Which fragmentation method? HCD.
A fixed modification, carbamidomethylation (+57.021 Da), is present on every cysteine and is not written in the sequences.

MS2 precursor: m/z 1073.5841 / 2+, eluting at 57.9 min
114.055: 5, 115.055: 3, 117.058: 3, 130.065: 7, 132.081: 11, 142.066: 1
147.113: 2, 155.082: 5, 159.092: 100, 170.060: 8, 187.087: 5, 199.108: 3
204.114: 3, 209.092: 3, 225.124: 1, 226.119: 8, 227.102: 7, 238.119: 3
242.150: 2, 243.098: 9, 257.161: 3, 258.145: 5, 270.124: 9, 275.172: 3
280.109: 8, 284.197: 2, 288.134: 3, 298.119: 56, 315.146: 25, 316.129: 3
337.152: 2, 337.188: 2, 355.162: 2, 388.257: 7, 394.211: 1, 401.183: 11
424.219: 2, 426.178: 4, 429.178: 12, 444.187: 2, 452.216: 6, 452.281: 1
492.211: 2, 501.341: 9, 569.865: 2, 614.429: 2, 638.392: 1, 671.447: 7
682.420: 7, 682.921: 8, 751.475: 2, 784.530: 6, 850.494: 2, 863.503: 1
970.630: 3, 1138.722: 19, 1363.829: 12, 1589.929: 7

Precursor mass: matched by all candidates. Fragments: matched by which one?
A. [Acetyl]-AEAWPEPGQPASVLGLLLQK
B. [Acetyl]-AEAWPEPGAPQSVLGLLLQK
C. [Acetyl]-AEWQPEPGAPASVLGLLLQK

The answer is C, [Acetyl]-AEWQPEPGAPASVLGLLLQK. Matched ions (b and y): 12 for A, 10 for B and 16 for C.

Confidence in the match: 99%
Assigned peaks:
159.09 W immonium
298.12 int(EW-H2O)
315.15 int(WQ)
1138.72 y11
429.18 b3
1363.83 y14
401.18 a3
501.34 y4
243.10 b2
226.12 int(QP)
682.92 y14++ 13C
671.45 y6
1589.93 y16
227.10 int(PE)
682.42 y14++
388.26 y3
452.22 int(QPEP)
784.53 y7
155.08 int(PG)
114.06 b1
258.15 y2-NH3
426.18 int(EWQ-H2O)
257.16 y2-H2O
209.09 int(PE-H2O)
275.17 y2
970.63 y9
316.13 int(EW)
199.11 int(PE-CO)
288.13 int(EW-CO)
569.87 y11++
355.16 int(QPE)
242.15 int(LQ)
614.43 y5
850.49 y17-H2O++
284.20 int(LGL)
444.19 int(EWQ)
337.15 int(QPE-H2O)
147.11 y1
394.21 int(PGAPA)